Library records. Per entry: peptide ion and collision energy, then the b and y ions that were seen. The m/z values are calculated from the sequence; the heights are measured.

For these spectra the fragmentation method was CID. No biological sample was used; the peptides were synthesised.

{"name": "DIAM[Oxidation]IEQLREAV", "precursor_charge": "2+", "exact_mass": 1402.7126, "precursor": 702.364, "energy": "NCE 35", "mass_to_charge": [229.1183, 300.1554, 318.1660, 358.2085, 447.1908, 474.2671, 479.2718, 543.7842, 552.7896, 560.2748, 587.3511, 588.3081, 608.3055, 643.8241, 689.3174, 715.4097, 817.3760, 844.4523, 930.4601, 957.5364, 1086.5612, 1104.5718, 1175.6089, 1215.6038, 1286.6409, 1288.6930], "I": [1, 3, 2, 1, 7, 21, 1, 6, 2, 8, 26, 17, 50, 100, 5, 5, 6, 13, 18, 7, 12, 3, 2, 5, 1, 1], "ann": ["b2", "b3", "y3", "y6++", "b4", "y4", "y8++", "b9++", "y9++", "b5", "y5", "y10++", "b10++", "b11++", "b6", "y6", "b7", "y7", "b8", "y8", "b9", "y9", "y10", "b10", "b11", "y11"]}

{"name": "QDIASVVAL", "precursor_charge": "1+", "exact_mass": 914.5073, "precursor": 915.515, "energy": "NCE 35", "mass_to_charge": [302.2074, 357.1768, 401.2758, 428.2140, 488.3079, 515.2460, 559.3450, 614.3144, 672.4291, 713.3828, 784.4199], "I": [1, 14, 1, 17, 4, 6, 5, 50, 4, 100, 74], "ann": ["y3", "b3", "y4", "b4", "y5", "b5", "y6", "b6", "y7", "b7", "b8"]}

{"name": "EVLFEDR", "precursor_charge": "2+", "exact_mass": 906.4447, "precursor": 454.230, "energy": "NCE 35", "mass_to_charge": [175.1190, 229.1183, 283.6321, 290.1459, 340.1741, 342.2024, 419.1885, 489.2708, 566.2569, 618.3134, 679.3409, 733.3403, 778.4094], "I": [3, 9, 2, 29, 51, 4, 100, 1, 82, 1, 31, 1, 1], "ann": ["y1", "b2", "y4++", "y2", "y5++", "b3", "y3", "b4", "y4", "b5", "y5", "b6", "y6"]}